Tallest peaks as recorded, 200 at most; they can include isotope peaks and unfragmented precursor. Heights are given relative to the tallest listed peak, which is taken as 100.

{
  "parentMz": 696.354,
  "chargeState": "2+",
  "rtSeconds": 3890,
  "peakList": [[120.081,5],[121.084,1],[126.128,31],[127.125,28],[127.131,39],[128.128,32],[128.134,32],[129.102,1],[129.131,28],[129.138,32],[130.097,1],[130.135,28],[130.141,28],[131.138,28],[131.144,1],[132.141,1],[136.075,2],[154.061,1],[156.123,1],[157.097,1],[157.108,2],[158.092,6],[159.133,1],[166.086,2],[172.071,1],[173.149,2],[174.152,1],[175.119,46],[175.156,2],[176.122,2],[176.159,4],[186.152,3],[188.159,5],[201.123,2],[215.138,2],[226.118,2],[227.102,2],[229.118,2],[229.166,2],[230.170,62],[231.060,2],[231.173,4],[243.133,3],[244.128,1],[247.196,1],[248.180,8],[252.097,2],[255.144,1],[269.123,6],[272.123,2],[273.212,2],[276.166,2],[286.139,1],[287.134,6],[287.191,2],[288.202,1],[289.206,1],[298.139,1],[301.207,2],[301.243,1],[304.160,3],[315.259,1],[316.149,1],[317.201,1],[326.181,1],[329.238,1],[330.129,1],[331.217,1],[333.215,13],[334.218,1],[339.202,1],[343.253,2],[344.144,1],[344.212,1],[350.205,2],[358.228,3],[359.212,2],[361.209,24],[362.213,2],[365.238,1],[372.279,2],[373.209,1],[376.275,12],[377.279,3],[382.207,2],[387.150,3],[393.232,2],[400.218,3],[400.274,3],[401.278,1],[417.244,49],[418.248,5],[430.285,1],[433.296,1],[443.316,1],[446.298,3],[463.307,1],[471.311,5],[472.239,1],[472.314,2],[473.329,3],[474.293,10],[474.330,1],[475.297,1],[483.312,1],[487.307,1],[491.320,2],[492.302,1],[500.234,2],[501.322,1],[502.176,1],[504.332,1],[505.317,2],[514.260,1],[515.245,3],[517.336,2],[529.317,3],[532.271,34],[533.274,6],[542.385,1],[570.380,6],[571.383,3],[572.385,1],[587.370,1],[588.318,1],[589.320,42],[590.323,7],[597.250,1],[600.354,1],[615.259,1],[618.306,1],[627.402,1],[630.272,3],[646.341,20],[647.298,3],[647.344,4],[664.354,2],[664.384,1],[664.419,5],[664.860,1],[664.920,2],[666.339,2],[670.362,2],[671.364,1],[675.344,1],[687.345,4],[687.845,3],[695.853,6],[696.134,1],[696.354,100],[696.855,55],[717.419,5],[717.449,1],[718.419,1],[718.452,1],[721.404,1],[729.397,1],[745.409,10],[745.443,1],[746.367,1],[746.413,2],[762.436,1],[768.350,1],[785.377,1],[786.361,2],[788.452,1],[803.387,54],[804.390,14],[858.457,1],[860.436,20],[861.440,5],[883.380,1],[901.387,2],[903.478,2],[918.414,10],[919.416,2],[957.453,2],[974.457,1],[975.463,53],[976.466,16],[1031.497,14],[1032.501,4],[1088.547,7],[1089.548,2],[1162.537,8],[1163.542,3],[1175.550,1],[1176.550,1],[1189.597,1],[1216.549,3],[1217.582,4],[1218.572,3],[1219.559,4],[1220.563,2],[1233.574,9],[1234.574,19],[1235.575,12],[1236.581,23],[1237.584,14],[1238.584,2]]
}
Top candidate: (tmt)-MLDGVDDLER
Assignment confidence: near certain
Calculated monoisotopic mass: 1390.6965 Da
Share of listed intensity explained: 78%
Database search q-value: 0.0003
Taxon: Drosophila melanogaster
Peak annotations: 126.128 = reporter; 127.125 = reporter; 127.131 = reporter; 128.128 = reporter; 128.134 = reporter; 129.102 = internal GV-CO; 129.131 = reporter; 129.138 = reporter; 130.135 = reporter; 130.141 = reporter; 131.138 = reporter; 131.144 = reporter; 132.141 = reporter isotope; 157.097 = internal GV; 157.108 = y1-H2O; 158.092 = y1-NH3; 175.119 = y1; 176.122 = y1 isotope; 201.123 = internal LD-CO; 215.138 = internal LE-CO; 229.118 = internal LD; 230.170 = cleaved tag; 231.060 = internal DD; 231.173 = cleaved tag isotope; 243.133 = internal LE; 272.123 = internal DGV; 286.139 = internal LDG; 287.134 = y2-NH3; 304.160 = y2; 330.129 = internal VDD; 333.215 = a1; 334.218 = a1 isotope; 344.144 = internal DDL; 361.209 = b1; 362.213 = b1 isotope; 387.150 = internal DGVD; 400.218 = y3-NH3; 417.244 = y3; 418.248 = y3 isotope; 446.298 = a2; 474.293 = b2; 475.297 = b2 isotope; 514.260 = y4-H2O; 515.245 = y4-NH3; 532.271 = y4; 533.274 = y4 isotope; 589.320 = b3; 590.323 = b3 isotope; 630.272 = y5-NH3; 646.341 = b4; 647.298 = y5; 647.344 = b4 isotope; 687.345 = precursor-H2O^2; 687.845 = precursor-H2O^2 isotope; 696.354 = precursor^2; 696.855 = precursor^2 isotope; 717.419 = a5; 718.419 = a5 isotope; 745.409 = b5; 746.367 = y6; 746.413 = b5 isotope; 785.377 = y7-H2O; 786.361 = y7-NH3; 803.387 = y7; 804.390 = y7 isotope; 860.436 = b6; 861.440 = b6 isotope; 901.387 = y8-NH3; 918.414 = y8; 919.416 = y8 isotope; 957.453 = b7-H2O; 975.463 = b7; 976.466 = b7 isotope; 1031.497 = y9; 1032.501 = y9 isotope; 1088.547 = b8; 1089.548 = b8 isotope; 1189.597 = a9; 1217.582 = b9

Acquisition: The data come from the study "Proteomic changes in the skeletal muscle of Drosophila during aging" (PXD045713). Biological source: Drosophila melanogaster. Conditions of this sample: run type: fraction series; strain: w1118; material: thorax (skeletal muscle), male; mixed conditions: age 1 week and 8 weeks; fraction: 3. Protease used: trypsin. The fragmentation method was HCD, and the measurements were made on Orbitrap Fusion.